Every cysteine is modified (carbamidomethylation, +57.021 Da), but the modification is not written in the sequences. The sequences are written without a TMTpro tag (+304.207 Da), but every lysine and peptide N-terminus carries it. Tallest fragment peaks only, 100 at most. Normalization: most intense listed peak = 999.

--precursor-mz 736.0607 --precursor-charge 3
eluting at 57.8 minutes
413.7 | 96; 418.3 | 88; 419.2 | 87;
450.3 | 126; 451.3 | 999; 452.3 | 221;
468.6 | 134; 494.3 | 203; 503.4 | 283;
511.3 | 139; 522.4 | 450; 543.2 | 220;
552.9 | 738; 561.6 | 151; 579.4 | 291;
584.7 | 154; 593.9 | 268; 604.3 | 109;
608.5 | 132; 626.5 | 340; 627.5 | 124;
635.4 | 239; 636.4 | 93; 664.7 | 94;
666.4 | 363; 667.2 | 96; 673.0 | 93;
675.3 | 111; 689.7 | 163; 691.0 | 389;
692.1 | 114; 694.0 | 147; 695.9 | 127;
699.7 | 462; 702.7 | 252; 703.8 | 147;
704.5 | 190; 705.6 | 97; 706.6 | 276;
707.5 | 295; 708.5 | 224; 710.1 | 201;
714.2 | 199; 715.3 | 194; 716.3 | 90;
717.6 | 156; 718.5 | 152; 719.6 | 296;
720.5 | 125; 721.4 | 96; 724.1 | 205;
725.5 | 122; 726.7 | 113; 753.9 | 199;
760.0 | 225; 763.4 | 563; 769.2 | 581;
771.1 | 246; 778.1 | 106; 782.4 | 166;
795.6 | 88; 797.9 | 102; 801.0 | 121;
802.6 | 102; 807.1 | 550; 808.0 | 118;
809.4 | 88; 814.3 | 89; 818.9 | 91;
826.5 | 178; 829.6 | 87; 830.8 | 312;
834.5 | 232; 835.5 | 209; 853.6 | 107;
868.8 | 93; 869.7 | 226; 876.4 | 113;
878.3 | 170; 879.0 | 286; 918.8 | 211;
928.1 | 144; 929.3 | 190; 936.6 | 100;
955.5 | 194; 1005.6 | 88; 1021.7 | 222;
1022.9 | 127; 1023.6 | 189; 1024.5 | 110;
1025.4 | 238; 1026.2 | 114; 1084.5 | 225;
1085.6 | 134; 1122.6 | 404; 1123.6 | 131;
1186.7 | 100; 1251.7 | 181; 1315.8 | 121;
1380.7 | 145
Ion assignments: 451.3 = y1; 552.9 = b8-H2O++; 579.4 = y2; 608.5 = b3; 626.5 = b9++; 666.4 = y3; 691.0 = b10++; 707.5 = b4; 771.1 = b11++; 826.5 = y4; 936.6 = b6; 955.5 = y5; 1005.6 = b7-H2O; 1023.6 = b7; 1024.5 = b7 iso1; 1084.5 = y6; 1085.6 = y6 iso1; 1122.6 = b8; 1123.6 = b8 iso1; 1251.7 = b9; 1380.7 = b10
ID: FGVVQTSVEECSQK (99%)
Mods: only the fixed ones | Formula: C83[13C]14H158N20[15N]4O31S | Bond coverage: 10 of 13 | Taxon: Homo sapiens | Order taken from the database: F1-V3, Q5-T6

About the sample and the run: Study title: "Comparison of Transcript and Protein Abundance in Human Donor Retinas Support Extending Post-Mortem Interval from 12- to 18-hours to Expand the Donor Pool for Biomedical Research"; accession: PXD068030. Biological source: Homo sapiens. The sample: material: retina (macular punch inferior to fovea); mixed in multiplex: post-mortem interval 12 h and 18 h, 7 donors; fraction: high pH fraction 27% acetonitrile. Proteolysis: trypsin. The instrument in this experiment was Orbitrap Eclipse; ions were fragmented by CID. Fragment m/z values are accurate only to about 0.5.